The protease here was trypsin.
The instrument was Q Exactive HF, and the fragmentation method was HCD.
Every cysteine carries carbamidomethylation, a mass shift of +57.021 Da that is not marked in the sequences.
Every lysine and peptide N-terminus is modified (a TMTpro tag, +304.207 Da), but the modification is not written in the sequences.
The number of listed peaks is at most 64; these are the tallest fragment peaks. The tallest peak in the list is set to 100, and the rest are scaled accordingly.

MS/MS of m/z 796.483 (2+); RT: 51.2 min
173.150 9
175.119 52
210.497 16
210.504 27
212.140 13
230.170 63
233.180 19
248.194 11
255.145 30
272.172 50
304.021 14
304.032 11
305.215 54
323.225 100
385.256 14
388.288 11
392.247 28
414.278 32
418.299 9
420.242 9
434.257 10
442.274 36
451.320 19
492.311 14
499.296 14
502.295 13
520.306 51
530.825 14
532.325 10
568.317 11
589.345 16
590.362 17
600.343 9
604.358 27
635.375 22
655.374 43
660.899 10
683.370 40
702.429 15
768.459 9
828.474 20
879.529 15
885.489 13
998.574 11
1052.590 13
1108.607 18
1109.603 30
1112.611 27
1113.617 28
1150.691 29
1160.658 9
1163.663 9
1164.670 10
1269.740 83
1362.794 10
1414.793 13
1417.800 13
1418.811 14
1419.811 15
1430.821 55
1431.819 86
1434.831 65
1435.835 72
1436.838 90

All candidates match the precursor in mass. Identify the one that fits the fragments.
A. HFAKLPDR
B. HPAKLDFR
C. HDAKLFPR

The answer is C.

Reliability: 85%
What each peak is: 175.119 -> y1, 255.145 -> y2-NH3, 272.172 -> y2, 305.215 -> whole tag, 414.278 -> a1, 442.274 -> b1, 530.825 -> b4²⁺, 532.325 -> y4, 600.343 -> a3, 660.899 -> b6²⁺, 1150.691 -> y7